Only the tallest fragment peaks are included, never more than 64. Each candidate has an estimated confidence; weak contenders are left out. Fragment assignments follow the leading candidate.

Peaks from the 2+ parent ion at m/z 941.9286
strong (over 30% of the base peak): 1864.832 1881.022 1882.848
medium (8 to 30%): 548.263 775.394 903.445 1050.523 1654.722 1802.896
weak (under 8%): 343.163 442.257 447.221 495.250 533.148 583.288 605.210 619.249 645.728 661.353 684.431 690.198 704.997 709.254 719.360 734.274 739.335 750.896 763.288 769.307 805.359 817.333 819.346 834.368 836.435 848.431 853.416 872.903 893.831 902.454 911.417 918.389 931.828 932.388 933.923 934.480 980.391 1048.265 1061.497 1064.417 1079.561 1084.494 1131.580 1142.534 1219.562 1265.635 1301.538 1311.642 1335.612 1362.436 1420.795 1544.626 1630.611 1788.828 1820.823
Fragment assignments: y4 = 447.221 | y5 = 548.263 | y6 = 661.353 | y7 = 775.394 | y8 = 903.445 | y9 = 1050.523 | y14 = 1654.722 | b3 = 343.163 | b5 = 619.249 | b6 = 734.274 | b8 = 980.391 | b11 = 1335.612 | y10-H2O = 1131.580 | y14-NH3^2 = 819.346 | precursor = 1882.848
Proposed peptides:
#1 VENM(ox)EDVFQNLTQDGK	secure
Modifications: oxidation on M4
Precursor mass error: +0.6 ppm
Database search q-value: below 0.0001
Source protein: Calpain-14 (CAPN14, A8MX76)
Position in protein: 653-668
Protein's organism: Homo sapiens
Order not shown by the fragments: V1-E2, M4-E5, Q13-K16

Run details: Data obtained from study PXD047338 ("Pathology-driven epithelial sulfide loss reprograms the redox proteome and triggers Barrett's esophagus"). Biological source: Homo sapiens. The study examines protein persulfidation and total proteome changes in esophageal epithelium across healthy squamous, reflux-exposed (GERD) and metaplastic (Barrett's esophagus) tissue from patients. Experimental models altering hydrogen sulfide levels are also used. Sample conditions: material: esophageal biopsy. The digest was prepared with trypsin. Data acquired on timsTOF Pro 2.